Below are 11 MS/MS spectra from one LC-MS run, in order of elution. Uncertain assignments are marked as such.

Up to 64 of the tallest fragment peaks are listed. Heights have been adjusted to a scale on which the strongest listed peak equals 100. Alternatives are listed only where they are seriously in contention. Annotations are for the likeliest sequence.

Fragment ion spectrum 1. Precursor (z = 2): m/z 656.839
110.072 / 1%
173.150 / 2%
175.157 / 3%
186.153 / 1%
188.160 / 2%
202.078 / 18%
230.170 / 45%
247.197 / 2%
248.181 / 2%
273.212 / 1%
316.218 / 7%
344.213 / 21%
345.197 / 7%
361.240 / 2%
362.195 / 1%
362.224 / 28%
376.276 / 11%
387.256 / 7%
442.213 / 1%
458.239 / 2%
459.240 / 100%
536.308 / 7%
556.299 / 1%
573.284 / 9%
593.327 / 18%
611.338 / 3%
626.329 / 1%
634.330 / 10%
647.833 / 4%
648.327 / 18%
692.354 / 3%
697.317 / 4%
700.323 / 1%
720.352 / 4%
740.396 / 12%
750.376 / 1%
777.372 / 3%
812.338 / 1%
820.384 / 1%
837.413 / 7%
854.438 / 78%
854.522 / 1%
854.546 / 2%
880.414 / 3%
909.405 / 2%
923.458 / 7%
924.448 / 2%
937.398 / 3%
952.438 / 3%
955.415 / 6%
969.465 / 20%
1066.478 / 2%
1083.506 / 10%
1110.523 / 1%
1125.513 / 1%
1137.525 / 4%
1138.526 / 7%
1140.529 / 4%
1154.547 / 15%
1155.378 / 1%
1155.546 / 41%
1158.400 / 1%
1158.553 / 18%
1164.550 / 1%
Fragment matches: [(376.276, "y1 +K(+229.16)"), (536.308, "y2 +C(+57.02)"), (593.327, "y3 +G"), (740.396, "y4 +F"), (854.438, "y5 +N"), (969.465, "y6 +N(+0.98)"), (344.213, "b1 +(+229.16)-N"), (459.240, "b2 +N(+0.98)"), (573.284, "b3 +N"), (720.352, "b4 +F"), (777.372, "b5 +G"), (937.398, "b6 +C(+57.02)"), (837.413, "y5-NH3"), (952.438, "y6-NH3"), (442.213, "b2-NH3"), (316.218, "a1"), (692.354, "a4"), (909.405, "a6"), (647.833, "prec-H2O++"), (648.327, "prec-NH3++"), (230.170, "cleaved tag")]
Peptide call: (+229.16)-NN(+0.98)NFGC(+57.02)K(+229.16)
Match probability: 99%
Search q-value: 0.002

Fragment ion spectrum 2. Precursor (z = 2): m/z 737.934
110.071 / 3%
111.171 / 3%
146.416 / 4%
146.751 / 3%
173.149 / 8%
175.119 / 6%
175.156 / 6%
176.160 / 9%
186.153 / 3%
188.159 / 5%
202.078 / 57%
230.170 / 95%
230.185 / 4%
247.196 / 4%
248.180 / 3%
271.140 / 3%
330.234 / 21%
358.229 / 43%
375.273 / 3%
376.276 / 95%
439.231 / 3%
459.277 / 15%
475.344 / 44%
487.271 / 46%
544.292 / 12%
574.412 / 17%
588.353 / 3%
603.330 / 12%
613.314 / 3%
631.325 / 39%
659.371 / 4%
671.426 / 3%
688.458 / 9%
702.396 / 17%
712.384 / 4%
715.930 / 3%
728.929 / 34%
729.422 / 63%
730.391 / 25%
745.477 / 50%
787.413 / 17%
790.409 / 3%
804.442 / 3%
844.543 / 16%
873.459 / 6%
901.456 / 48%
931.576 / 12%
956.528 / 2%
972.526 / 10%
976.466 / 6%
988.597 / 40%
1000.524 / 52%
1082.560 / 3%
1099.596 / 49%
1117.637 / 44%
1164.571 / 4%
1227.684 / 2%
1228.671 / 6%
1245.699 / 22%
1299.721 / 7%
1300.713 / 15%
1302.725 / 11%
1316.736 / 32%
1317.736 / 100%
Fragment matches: [(376.276, "y1 +K(+229.16)"), (475.344, "y2 +V"), (574.412, "y3 +V"), (688.458, "y4 +N"), (745.477, "y5 +G"), (844.543, "y6 +V"), (931.576, "y7 +S"), (988.597, "y8 +G"), (1117.637, "y9 +Q(+0.98)"), (358.229, "b1 +(+229.16)-Q"), (487.271, "b2 +Q(+0.98)"), (544.292, "b3 +G"), (631.325, "b4 +S"), (730.391, "b5 +V"), (787.413, "b6 +G"), (901.456, "b7 +N"), (1000.524, "b8 +V"), (1099.596, "b9 +V"), (671.426, "y4-NH3"), (613.314, "b4-H2O"), (712.384, "b5-H2O"), (1082.560, "b9-NH3"), (330.234, "a1"), (459.277, "a2"), (603.330, "a4"), (702.396, "a5"), (873.459, "a7"), (972.526, "a8"), (728.929, "prec-H2O++"), (729.422, "prec-NH3++"), (271.140, "int VGN"), (230.170, "cleaved tag")]
Peptide call: (+229.16)-QQ(+0.98)GSVGNVVK(+229.16)
Match probability: 99%
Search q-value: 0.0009

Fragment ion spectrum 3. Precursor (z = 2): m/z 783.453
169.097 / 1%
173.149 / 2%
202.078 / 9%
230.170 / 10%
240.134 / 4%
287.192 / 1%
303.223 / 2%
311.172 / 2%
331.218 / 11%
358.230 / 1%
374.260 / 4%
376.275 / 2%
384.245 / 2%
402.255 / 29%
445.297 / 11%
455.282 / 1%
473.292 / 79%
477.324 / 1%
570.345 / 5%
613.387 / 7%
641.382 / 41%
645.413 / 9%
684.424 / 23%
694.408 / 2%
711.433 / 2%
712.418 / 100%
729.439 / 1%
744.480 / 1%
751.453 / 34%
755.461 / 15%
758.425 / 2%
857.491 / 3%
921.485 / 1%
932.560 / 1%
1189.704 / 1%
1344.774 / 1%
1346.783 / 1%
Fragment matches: [(376.275, "y1 +K(+229.16)"), (477.324, "y2 +T"), (645.413, "y4 +PA"), (744.480, "y5 +V"), (932.560, "y7 +ST"), (1189.704, "y10 +GSL"), (921.485, "b7"), (570.345, "b4-CH4SO"), (758.425, "b6-CH4SO"), (857.491, "b7-CH4SO"), (751.453, "prec-CH4SO++"), (230.170, "cleaved tag")]
Peptide call: (+229.16)-M(+15.99)GSLSTVPATK(+229.16)
Match probability: 85%
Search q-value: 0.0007

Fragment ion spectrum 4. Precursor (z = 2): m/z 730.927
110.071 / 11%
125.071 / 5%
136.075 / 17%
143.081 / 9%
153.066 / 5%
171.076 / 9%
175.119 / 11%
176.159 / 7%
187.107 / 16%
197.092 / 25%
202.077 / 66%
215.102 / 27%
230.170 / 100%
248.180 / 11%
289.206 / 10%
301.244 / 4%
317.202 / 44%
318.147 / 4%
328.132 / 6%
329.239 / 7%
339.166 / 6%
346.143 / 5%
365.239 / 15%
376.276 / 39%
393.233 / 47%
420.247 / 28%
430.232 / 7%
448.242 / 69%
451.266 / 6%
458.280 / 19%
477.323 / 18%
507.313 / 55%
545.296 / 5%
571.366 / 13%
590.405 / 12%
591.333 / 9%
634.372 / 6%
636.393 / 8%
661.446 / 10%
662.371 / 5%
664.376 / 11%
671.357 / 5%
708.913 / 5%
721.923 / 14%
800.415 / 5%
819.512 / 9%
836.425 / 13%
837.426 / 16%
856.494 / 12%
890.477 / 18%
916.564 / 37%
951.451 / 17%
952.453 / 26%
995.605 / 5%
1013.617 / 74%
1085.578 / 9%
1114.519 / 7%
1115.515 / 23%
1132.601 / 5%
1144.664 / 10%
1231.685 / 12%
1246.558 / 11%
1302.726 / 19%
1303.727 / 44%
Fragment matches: [(376.276, "y1 +K(+229.16)"), (477.323, "y2 +T"), (590.405, "y3 +L"), (661.446, "y4 +A"), (819.512, "y6 +GT"), (916.564, "y7 +P"), (1013.617, "y8 +P"), (507.313, "y8++"), (1144.664, "y9 +M"), (317.202, "b1 +(+229.16)-S"), (448.242, "b2 +M"), (545.296, "b3 +P"), (800.415, "b6 +PGT"), (1085.578, "b9 +ALT"), (995.605, "y8-H2O"), (430.232, "b2-H2O"), (289.206, "a1"), (420.247, "a2"), (721.923, "prec-H2O++"), (230.170, "cleaved tag")]
Peptide call: (+229.16)-SMPPGTALTK(+229.16)
Match probability: 99%
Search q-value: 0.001

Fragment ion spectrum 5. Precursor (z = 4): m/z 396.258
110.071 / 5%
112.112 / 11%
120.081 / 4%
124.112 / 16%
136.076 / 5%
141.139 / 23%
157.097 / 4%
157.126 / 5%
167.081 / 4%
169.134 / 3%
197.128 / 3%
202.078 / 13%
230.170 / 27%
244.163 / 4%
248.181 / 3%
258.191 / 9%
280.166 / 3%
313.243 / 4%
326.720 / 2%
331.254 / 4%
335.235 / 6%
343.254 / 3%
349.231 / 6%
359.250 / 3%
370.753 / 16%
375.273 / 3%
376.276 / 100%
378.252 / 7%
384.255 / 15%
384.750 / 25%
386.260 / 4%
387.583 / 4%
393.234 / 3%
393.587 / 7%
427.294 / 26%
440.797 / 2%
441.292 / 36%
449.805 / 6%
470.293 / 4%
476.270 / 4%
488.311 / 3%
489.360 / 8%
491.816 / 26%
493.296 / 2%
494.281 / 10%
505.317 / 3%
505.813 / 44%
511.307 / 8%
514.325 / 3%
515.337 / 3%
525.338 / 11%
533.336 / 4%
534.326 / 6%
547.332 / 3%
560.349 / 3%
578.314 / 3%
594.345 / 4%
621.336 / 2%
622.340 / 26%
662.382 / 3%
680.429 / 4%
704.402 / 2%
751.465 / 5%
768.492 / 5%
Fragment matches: [(376.276, "y1 +K(+229.16)"), (489.360, "y2 +L"), (244.163, "b2++ +(+229.16)-TR"), (349.231, "b4++ +PI"), (768.492, "b5 +A"), (384.750, "b5++"), (441.292, "b6++ +L"), (505.813, "b7++ +E"), (547.332, "b8++ +T(-18.01)"), (359.250, "y1-NH3"), (470.293, "b2-NH3"), (680.429, "b4-NH3"), (751.465, "b5-NH3"), (230.170, "cleaved tag")]
Peptide call: (+229.16)-TRPIALET(-18.01)LK(+229.16)
Match probability: 90%
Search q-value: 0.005

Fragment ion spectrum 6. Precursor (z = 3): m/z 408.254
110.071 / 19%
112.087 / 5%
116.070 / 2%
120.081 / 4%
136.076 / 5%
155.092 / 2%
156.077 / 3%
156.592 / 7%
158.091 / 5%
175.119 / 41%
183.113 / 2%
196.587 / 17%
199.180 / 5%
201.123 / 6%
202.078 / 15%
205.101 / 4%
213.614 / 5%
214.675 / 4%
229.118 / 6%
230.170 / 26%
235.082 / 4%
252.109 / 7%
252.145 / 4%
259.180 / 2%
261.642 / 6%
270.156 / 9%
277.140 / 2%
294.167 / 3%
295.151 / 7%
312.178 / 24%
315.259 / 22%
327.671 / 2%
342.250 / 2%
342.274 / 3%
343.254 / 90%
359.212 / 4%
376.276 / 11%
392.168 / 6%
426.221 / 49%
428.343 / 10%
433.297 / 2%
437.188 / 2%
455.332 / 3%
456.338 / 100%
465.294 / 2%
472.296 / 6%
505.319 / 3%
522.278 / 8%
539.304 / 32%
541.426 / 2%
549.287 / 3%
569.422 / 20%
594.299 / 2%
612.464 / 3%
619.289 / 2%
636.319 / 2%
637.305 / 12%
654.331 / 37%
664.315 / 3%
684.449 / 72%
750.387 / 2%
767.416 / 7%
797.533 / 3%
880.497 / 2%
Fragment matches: [(175.119, "y1 +R"), (312.178, "y2 +H"), (156.592, "y2++"), (426.221, "y3 +N"), (213.614, "y3++"), (539.304, "y4 +L"), (270.156, "y4++"), (654.331, "y5 +D"), (327.671, "y5++"), (767.416, "y6 +L"), (880.497, "y7 +I"), (343.254, "b1 +(+229.16)-I"), (456.338, "b2 +I"), (569.422, "b3 +L"), (684.449, "b4 +D"), (797.533, "b5 +L"), (158.091, "y1-NH3"), (294.167, "y2-H2O"), (295.151, "y2-NH3"), (205.101, "y3-NH3++"), (522.278, "y4-NH3"), (261.642, "y4-NH3++"), (636.319, "y5-H2O"), (637.305, "y5-NH3"), (750.387, "y6-NH3"), (315.259, "a1"), (428.343, "a2"), (541.426, "a3"), (201.123, "int LD-CO"), (229.118, "int LD"), (252.109, "int NH"), (110.071, "immonium H"), (112.087, "immonium R-NH3"), (230.170, "cleaved tag")]
Peptide call: (+229.16)-IILDLNHR
Match probability: 99%
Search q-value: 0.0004

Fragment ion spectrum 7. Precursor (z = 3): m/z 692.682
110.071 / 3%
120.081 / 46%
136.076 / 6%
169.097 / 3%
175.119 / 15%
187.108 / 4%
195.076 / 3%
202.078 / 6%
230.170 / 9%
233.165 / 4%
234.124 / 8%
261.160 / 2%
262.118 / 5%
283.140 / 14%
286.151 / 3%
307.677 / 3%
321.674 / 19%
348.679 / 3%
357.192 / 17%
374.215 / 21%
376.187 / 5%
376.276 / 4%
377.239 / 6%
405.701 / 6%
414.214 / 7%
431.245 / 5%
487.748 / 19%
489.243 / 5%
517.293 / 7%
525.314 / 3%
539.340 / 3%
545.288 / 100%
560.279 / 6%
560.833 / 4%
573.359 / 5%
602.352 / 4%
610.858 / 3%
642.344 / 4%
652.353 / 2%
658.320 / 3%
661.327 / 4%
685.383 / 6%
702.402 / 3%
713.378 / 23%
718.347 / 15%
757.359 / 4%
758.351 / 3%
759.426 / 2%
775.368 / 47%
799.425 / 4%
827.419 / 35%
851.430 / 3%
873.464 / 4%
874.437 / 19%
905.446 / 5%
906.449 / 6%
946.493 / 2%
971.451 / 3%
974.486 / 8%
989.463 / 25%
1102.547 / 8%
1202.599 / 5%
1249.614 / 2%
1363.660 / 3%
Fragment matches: [(175.119, "y1 +R"), (374.215, "y3 +AQ"), (489.243, "y4 +D"), (560.279, "y5 +A"), (661.327, "y6 +T"), (718.347, "y7 +G"), (775.368, "y8 +G"), (874.437, "y9 +V"), (989.463, "y10 +D"), (1102.547, "y11 +L"), (1249.614, "y12 +F"), (1363.660, "y13 +N"), (431.245, "b3 +(+229.16)-SGG"), (545.288, "b4 +N"), (642.344, "b5 +P"), (713.378, "b6 +A"), (827.419, "b7 +N"), (974.486, "b8 +F"), (1202.599, "b10 +LD"), (286.151, "y2-NH3"), (757.359, "y8-H2O"), (971.451, "y10-H2O"), (517.293, "a4"), (685.383, "a6"), (799.425, "a7"), (946.493, "a8"), (169.097, "int PA"), (233.165, "int FL-CO"), (234.124, "int NF-CO"), (261.160, "int FL"), (262.118, "int NF"), (283.140, "int NPA"), (376.187, "int FLD"), (658.320, "int PANFLD"), (120.081, "immonium F"), (230.170, "cleaved tag")]
Peptide call: (+229.16)-SGGNPANFLDVGGTADAQR
Match probability: 99%
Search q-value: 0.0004

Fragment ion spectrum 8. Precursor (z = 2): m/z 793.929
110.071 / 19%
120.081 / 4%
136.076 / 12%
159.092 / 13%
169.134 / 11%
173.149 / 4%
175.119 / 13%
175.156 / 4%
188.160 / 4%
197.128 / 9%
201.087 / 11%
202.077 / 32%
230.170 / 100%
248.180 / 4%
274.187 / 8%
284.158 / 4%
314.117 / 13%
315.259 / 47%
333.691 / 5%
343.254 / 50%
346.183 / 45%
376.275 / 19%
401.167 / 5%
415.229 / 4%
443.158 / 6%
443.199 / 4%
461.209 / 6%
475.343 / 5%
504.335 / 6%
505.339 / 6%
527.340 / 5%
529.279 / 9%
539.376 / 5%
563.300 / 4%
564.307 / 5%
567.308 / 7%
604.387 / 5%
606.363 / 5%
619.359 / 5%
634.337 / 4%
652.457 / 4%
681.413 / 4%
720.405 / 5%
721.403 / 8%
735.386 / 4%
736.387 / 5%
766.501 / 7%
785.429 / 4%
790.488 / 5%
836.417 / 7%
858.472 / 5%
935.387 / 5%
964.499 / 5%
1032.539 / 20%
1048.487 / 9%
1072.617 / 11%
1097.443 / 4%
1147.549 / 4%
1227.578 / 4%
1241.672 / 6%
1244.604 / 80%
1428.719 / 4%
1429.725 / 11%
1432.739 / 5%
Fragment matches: [(175.119, "y1 +R"), (346.183, "y3 +GN"), (461.209, "y4 +N(+0.98)"), (1048.487, "y9"), (1147.549, "y10 +V"), (1244.604, "y11 +P"), (343.254, "b1 +(+229.16)-I"), (539.376, "b3 +PV"), (652.457, "b4 +I"), (766.501, "b5 +N"), (1241.672, "b9"), (443.199, "y4-H2O"), (1227.578, "y11-NH3"), (315.259, "a1"), (230.170, "cleaved tag")]
Peptide call: (+229.16)-IPVINSLC(+57.02)N(+0.98)GNR
Match probability: 99%
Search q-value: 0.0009

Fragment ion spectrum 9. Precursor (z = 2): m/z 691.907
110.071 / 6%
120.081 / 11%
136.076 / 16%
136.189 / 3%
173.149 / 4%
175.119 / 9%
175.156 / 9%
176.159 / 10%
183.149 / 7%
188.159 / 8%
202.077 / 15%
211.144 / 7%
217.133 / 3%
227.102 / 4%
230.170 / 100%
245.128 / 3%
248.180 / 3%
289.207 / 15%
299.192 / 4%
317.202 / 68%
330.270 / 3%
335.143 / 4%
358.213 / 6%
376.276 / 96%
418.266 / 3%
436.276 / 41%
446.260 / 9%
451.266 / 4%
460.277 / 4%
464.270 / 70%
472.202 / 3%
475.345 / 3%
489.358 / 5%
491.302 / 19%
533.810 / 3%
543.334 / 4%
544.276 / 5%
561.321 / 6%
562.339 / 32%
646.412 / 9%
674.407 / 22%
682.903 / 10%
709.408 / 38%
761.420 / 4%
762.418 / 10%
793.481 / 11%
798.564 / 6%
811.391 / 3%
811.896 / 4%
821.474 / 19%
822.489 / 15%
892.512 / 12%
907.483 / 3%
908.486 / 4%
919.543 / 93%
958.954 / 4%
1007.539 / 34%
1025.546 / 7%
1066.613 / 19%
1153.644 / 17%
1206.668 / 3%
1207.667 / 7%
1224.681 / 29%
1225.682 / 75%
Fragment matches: [(376.276, "y1 +K(+229.16)"), (491.302, "y2 +D"), (562.339, "y3 +A"), (709.408, "y4 +F"), (822.489, "y5 +L"), (919.543, "y6 +P"), (460.277, "y6++"), (1066.613, "y7 +F"), (533.810, "y7++"), (317.202, "b1 +(+229.16)-S"), (464.270, "b2 +F"), (561.321, "b3 +P"), (674.407, "b4 +L"), (821.474, "b5 +F"), (892.512, "b6 +A"), (1007.539, "b7 +D"), (451.266, "y6-H2O++"), (446.260, "b2-H2O"), (289.207, "a1"), (436.276, "a2"), (646.412, "a4"), (793.481, "a5"), (682.903, "prec-H2O++"), (183.149, "int PL-CO"), (211.144, "int PL"), (217.133, "int FP-CO"), (245.128, "int FP"), (358.213, "int FPL"), (544.276, "int PLFAD"), (120.081, "immonium F"), (230.170, "cleaved tag")]
Peptide call: (+229.16)-SFPLFADK(+229.16)
Match probability: 99%
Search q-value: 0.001

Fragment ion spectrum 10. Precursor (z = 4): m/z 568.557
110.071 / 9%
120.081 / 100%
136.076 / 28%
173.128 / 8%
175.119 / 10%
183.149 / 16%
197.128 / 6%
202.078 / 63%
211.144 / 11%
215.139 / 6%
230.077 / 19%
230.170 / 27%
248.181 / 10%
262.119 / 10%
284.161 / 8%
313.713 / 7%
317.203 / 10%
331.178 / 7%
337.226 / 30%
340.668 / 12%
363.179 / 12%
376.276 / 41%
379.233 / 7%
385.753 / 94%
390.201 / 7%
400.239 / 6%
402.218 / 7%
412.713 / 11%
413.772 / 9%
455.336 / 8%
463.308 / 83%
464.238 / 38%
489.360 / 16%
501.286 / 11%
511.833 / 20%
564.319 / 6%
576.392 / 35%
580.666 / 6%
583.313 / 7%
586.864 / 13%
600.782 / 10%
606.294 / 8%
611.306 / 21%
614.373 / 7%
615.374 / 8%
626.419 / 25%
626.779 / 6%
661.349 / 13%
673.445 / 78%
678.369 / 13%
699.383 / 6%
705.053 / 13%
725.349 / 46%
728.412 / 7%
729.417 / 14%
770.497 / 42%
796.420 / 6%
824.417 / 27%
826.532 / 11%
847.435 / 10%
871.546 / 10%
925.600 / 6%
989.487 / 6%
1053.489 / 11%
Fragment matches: [(376.276, "y1 +K(+229.16)"), (463.308, "y2 +S"), (576.392, "y3 +L"), (673.445, "y4 +P"), (337.226, "y4++"), (770.497, "y5 +P"), (385.753, "y5++"), (871.546, "y6 +T"), (317.203, "b1 +(+229.16)-S"), (464.238, "b2 +M(+15.99)"), (611.306, "b3 +F"), (725.349, "b4 +N"), (824.417, "b5 +V"), (1053.489, "b7 +NN(+0.98)"), (400.239, "b2-CH4SO"), (661.349, "b4-CH4SO"), (989.487, "b7-CH4SO"), (583.313, "a3"), (796.420, "a5"), (183.149, "int PL-CO"), (197.128, "int IT-H2O"), (211.144, "int PL"), (215.139, "int IT"), (230.077, "int NN(+0.98)"), (262.119, "int FN"), (120.081, "immonium F"), (230.170, "cleaved tag")]
Peptide call: (+229.16)-SM(+15.99)FNVNN(+0.98)FSITPPLSK(+229.16)
Match probability: 55%
Alternative assignments: (+229.16)-SM(+15.99)FNVN(+0.98)NFSITPPLSK(+229.16) (confidence 45%)
Localization is not certain.

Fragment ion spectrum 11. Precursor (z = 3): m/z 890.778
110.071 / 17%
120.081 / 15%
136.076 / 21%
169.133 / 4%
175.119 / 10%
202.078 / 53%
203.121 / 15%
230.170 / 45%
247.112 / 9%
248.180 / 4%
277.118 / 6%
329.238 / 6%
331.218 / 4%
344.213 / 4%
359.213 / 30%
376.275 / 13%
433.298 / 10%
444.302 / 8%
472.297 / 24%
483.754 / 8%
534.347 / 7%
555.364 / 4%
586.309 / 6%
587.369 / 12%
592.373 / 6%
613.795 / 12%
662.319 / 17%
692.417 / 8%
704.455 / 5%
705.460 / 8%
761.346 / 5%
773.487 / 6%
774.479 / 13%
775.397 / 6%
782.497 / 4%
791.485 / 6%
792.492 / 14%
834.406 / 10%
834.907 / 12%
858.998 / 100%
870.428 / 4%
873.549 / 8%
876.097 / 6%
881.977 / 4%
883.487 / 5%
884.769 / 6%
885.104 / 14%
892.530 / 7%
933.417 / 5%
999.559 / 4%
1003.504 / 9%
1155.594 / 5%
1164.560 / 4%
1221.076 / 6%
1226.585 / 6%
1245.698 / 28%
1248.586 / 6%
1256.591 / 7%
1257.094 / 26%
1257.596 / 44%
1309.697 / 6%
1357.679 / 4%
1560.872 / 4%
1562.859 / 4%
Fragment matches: [(376.275, "y1 +K(+229.16)"), (433.298, "y2 +G"), (534.347, "y3 +T"), (692.417, "y5 +SA"), (892.530, "y7 +SL"), (1357.679, "y12"), (834.406, "y14++ +YF"), (344.213, "b2 +(+229.16)-GG"), (662.319, "b5 +TGC(+57.02)"), (775.397, "b6 +I"), (1003.504, "b8 +VE"), (587.369, "y4-H2O"), (884.769, "prec-H2O+++"), (885.104, "prec-NH3+++"), (120.081, "immonium F"), (136.076, "immonium Y"), (230.170, "cleaved tag"), (834.907, "y14++ isotope")]
Peptide call: (+229.16)-GGTGC(+57.02)IVEYFGEGAESLSATGK(+229.16) plus a sodium ion in place of a proton (+21.982 Da), site not determined
Match probability: 40%

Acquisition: Sample: Chryseobacterium sp. P567. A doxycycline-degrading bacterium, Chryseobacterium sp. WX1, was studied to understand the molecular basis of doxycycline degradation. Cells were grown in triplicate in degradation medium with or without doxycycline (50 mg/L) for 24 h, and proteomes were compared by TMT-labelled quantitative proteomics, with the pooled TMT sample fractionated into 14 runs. Digestion enzyme: trypsin. The peptide ions were fragmented by HCD; the mass spectrometer was Orbitrap Exploris 480.